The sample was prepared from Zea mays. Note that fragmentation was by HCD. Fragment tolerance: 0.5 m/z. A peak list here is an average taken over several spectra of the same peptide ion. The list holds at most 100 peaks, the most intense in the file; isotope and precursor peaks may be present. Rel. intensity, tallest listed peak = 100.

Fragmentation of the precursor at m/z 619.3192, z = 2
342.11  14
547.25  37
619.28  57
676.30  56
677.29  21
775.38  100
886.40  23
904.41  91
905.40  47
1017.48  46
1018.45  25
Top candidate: GYLEVETEGLK
Confidence in the match: 99%
Modifications: none; Theoretical neutral mass: 1236.6238 Da; Intensity explained: 86%; Bond coverage: 5 of 10
Identified fragments: y7 at 775.38 | y8 at 904.41 | y6 at 676.30 | y8+i at 905.40 | y9 at 1017.48 | y5 at 547.25 | y9+i at 1018.45 | y8-H2O at 886.40 | y6+i at 677.29